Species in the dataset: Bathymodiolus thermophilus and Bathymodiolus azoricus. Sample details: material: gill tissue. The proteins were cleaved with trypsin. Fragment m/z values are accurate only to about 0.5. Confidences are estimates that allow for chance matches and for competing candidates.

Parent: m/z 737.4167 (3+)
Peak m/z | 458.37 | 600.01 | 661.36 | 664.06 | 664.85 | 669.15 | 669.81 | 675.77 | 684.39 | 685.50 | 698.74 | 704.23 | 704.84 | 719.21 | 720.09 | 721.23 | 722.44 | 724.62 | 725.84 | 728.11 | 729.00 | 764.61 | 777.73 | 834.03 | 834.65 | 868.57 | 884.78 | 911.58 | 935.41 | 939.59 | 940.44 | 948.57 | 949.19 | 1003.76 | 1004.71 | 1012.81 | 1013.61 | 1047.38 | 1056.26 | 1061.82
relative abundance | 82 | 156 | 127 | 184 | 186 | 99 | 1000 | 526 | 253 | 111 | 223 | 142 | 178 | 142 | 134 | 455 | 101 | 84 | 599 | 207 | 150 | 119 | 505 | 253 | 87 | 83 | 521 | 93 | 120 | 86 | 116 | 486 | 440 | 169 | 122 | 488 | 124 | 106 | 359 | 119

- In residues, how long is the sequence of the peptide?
  The peptide is 20 residues long.

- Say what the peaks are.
  458.37 = y4, 684.39 = y6, 600.01 = y11++, 664.85 = y12++, 721.23 = y13++, 777.73 = y14++, 834.03 = y15++, 884.78 = y16++, 948.57 = y17++, 1012.81 = y18++, 675.77 = y18+++, 1056.26 = y19++, 685.50 = y6 isotope

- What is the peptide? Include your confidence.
  VSQQTLILESGEKLPEIPTK (99%)

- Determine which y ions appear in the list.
  y4, y6, y11, y12, y13, y14, y15, y16, y17, y18 and y19.

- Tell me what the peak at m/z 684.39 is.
  The ion y6 accounts for m/z 684.39: the last 6 residues (PEIPTK), charge 1+.

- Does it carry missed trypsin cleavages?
  1 (after K13).